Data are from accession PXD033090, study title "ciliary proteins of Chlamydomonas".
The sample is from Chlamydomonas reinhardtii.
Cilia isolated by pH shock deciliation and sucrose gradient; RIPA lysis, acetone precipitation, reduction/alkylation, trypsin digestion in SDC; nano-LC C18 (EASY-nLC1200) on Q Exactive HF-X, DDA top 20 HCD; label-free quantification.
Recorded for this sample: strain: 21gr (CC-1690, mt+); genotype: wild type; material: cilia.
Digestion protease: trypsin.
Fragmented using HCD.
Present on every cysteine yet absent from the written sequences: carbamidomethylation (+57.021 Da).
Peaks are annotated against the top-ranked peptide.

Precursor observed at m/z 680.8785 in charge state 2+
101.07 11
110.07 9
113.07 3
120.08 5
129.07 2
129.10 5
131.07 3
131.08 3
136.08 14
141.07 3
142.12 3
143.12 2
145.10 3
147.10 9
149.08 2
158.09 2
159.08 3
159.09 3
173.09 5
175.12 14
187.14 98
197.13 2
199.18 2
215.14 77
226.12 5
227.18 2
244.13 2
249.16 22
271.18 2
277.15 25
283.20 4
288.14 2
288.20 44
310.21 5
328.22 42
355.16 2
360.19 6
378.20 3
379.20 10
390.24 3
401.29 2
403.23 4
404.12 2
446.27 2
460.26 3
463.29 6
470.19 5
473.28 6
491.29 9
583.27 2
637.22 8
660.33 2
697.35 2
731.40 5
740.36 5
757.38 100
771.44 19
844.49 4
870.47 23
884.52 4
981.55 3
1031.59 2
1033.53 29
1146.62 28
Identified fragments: 101.07 = imm Q; 136.08 = imm Y; 158.09 = y(1)-17; 175.12 = y(1); 187.14 = a(2); 197.13 = b(2)-18; 199.18 = int. IL-28; 215.14 = b(2); 226.12 = int. PQ; 227.18 = int. IL; 249.16 = int. LY-28; 271.18 = y(2)-17; 277.15 = int. LY; 288.20 = y(2); 310.21 = b(3)-18; 328.22 = b(3); 355.16 = int. PQE; 379.20 = y(6)^2; 390.24 = int. ILY; 403.23 = y(3); 463.29 = a(4); 470.19 = int. PQED; 473.28 = b(4)-18; 491.29 = b(4); 583.27 = int. PQEDL; 660.33 = y(5); 740.36 = y(6)-17; 757.38 = y(6); 870.47 = y(7); 1033.53 = y(8); 1146.62 = y(9)
Sequence: TILYIPQEDLR
Estimated confidence: secure, 99%
PTMs: none | Share of listed intensity explained: 82% | Bond coverage: 8 of 10 | Taxon: Chlamydomonas reinhardtii | Order not fixed by the main ion series: T1-I2, Q7-E8
Likely interfering peptide: GTQCDQIKEEYECVHLSAGDLLR (4+), giving 159.08 = b(2); 401.29 = y(3); 731.40 = y(7); 844.49 = y(8); 981.55 = y(9)